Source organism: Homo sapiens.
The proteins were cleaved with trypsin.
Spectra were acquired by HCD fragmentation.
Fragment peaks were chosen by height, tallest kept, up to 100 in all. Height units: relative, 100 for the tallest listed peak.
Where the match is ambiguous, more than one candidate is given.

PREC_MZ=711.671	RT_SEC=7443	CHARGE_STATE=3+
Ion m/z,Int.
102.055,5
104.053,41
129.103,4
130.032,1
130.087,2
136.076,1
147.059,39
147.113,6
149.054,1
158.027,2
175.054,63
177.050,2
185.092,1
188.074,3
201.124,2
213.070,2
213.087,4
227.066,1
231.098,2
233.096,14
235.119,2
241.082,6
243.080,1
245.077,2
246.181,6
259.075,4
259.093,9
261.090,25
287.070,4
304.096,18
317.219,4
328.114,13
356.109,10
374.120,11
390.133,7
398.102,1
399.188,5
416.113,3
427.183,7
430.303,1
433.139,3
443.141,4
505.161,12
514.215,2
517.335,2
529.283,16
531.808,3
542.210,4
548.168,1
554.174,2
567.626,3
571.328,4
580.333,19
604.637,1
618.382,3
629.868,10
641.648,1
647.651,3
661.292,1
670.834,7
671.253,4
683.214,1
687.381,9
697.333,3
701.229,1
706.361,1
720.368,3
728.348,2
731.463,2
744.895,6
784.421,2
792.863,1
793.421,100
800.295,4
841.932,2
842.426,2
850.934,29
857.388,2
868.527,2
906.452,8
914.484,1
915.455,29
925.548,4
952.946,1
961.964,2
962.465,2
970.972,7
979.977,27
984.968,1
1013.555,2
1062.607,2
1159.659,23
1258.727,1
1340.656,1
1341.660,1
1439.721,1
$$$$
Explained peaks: 147.113 = y1 +K | 246.181 = y2 +V | 317.219 = y3 +A | 430.303 = y4 +L | 517.335 = y5 +S | 618.382 = y6 +T | 731.463 = y7 +I | 868.527 = y8 +H | 925.548 = y9 +G | 1062.607 = y10 +H | 531.808 = y10^2 | 1159.659 = y11 +P | 580.333 = y11^2 | 1258.727 = y12 +V | 629.868 = y12^2 | 687.381 = y13^2 +D | 744.895 = y14^2 +D | 793.421 = y15^2 +P | 850.934 = y16^2 +D | 567.626 = y16^3 | 915.455 = y17^2 +E | 979.977 = y18^2 +E | 175.054 = b1 +(carb)-M | 304.096 = b2 +E | 433.139 = b3 +E | 548.168 = b4 +D | 129.103 = y1-18 | 130.087 = y1-17 | 571.328 = y11-18^2 | 784.421 = y15-18^2 | 841.932 = y16-18^2 | 842.426 = y16-17^2 | 906.452 = y17-18^2 | 970.972 = y18-18^2 | 147.059 = a1 | 185.092 = internal DP-28 | 201.124 = internal SL | 213.087 = internal DP | 227.066 = internal ED-18 | 231.098 = internal EE-28 | 235.119 = internal PH | 241.082 = internal EE-18 | 245.077 = internal ED | 259.093 = internal EE | 328.114 = internal DPD | 356.109 = internal EED-18 | 374.120 = internal EED | 427.183 = internal PDDV | 443.141 = internal DPDD | 661.292 = internal PDDVPH | 102.055 = imm(E) | 104.053 = imm(M)
Best candidate: (carb)-MEEDPDDVPHGHITSLAVK
Confidence: confident
Chemical formula: C90H141N25O33S
Theoretical neutral mass: 2131.9844 Da
Matched intensity: 78%
Backbone bonds with an ion: 18 of 18
Protein match: N-alpha-acetyltransferase 10 (NAA10, P41227)
Location: 60-78
Species: Homo sapiens